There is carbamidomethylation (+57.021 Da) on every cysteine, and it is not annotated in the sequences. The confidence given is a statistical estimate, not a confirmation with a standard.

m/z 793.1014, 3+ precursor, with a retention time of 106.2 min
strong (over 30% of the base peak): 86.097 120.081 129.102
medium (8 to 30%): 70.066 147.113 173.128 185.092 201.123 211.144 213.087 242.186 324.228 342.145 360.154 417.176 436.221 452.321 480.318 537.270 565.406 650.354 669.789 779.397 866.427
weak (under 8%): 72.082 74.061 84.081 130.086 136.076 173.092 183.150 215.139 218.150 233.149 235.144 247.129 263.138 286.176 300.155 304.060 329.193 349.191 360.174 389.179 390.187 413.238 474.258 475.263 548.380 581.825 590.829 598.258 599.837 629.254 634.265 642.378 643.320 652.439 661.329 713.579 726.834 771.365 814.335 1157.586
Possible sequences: {"IKPLLPSSSSSTLSISELTSMAK": "99%"}
PTMs: none; Molecular formula: C103H181N25O36S; Monoisotopic mass: 2376.2822 Da; Precursor error: +0.1 ppm; Explained intensity: 57%; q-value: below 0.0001; Observed mass: 2376.282 Da; Stretches of unproven order: I1-K2, P3-L4, P6-T12, L13-I15
Identified fragments: imm(L/I) (86.097) | y_1-H2O (129.102) | b_4 (452.321) | b_2 (242.186) | imm(P) (70.066) | y_4 (436.221) | int. PS (185.092) | y_8 (866.427) | b_5 (565.406) | y_5 (537.270) | y_6 (650.354) | int. PLL (324.228) | y_1 (147.113) | int. PL (211.144) | y_2-NH3 (201.123) | y_7 (779.397) | y_1^2 (74.061) | y_2 (218.150) | imm(K-NH3) (84.081) | int. TL (215.139) | b_12-H2O^2 (590.829) | int. PL-CO (183.150) | y_3 (349.191) | b_12^2 (599.837) | b_5-NH3 (548.380) | y_1-NH3 (130.086)

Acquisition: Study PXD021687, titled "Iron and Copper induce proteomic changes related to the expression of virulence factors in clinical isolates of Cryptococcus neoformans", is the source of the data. In terms of species, the sample is from Cryptococcus neoformans VNI. Experimental condition: strain: clinical isolate 2807 (VNI); material: cytoplasmic protein extract of yeast cells; medium: minimal medium. Enzymatic digestion was performed using trypsin. Analysis was carried out on Q Exactive HF.